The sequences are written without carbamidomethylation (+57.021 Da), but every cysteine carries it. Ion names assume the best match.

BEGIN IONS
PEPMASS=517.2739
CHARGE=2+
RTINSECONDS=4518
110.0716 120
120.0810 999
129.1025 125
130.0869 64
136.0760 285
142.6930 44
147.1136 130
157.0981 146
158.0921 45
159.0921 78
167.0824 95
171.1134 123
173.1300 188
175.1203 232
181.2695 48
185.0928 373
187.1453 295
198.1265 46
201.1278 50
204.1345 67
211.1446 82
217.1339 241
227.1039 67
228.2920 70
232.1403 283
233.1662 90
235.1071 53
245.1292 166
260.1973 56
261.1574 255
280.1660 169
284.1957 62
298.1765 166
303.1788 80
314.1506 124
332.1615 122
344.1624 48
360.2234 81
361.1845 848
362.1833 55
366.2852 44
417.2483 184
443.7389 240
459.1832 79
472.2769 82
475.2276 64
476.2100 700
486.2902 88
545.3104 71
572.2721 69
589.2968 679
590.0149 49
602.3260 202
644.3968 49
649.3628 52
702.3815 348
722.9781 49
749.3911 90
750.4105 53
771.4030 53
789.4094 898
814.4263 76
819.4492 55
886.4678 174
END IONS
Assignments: 175.1203 y1, 232.1403 y2, 361.1845 y3, 476.2100 y4, 589.2968 y5, 702.3815 y6, 789.4094 y7, 886.4678 y8, 443.7389 y8^2+, 245.1292 b2, 332.1615 b3, 158.0921 y1-NH3, 459.1832 y4-NH3, 572.2721 y5-NH3, 771.4030 y7-H2O, 314.1506 b3-H2O, 217.1339 a2, 157.0981 internal PS-CO, 167.0824 internal PS-H2O, 185.0928 internal PS, 280.1660 internal PSI-H2O, 298.1765 internal PSI, 120.0810 Imm-F
Candidate: FPSIIN[Deamidated]EGR
Estimated confidence: highly likely
Chemical formula: C46H72N12O15
Calculated mass: 1032.5240 Da
Intensity explained: 65%
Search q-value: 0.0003
Protein: Heat shock protein 25.4 (100141506, B0ZT34)
Species: Bombyx mori

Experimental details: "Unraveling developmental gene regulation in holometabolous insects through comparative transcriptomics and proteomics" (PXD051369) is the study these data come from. The sample was taken from Bombyx mori. Experimental condition: material: whole animal; time: pupa, day 3 post-pupation; stage: pupa. Digestion protease: trypsin. Note that the data were acquired on Orbitrap Exploris 480 with HCD fragmentation.